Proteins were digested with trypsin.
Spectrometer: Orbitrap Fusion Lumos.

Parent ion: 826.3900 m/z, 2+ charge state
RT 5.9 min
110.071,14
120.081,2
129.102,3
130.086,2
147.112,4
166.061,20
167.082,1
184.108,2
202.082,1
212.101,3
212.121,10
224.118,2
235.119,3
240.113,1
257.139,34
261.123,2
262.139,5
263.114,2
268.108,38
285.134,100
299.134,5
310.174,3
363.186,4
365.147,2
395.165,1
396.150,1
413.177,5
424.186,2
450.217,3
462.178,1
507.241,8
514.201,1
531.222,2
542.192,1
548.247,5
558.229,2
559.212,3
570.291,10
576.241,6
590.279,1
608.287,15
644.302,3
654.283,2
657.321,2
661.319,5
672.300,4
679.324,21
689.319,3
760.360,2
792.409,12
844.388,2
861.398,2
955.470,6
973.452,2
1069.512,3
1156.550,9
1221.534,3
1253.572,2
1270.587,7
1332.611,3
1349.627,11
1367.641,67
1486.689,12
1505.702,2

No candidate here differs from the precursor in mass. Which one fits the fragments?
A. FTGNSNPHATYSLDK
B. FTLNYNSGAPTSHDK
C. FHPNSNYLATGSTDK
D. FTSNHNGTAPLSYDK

Candidate C. Matched fragment ions of the b and y series: 2 for A, 5 for B, 15 for C and 2 for D.

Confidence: 99%
Ions assigned: 110.07 is imm. H; 120.08 is imm. F; 129.10 is y1-H2O; 130.09 is y1-NH3; 147.11 is y1; 184.11 is internal-PN-CO; 202.08 is internal-NS; 212.10 is internal-PN; 235.12 is internal-HP; 257.14 is a2; 262.14 is y2; 285.13 is b2; 299.13 is internal-PNS; 363.19 is y3; 365.15 is internal-SNY; 413.18 is internal-PNSN; 450.22 is y4; 507.24 is y5; 576.24 is internal-PNSNY; 590.28 is y6-H2O; 608.29 is y6; 661.32 is y7-H2O; 679.32 is y7; 689.32 is internal-PNSNYL; 792.41 is y8; 955.47 is y9; 973.45 is b8; 1069.51 is y10; 1156.55 is y11; 1253.57 is y12-NH3; 1270.59 is y12; 1349.63 is y13-H2O; 1367.64 is y13; 1486.69 is y14-H2O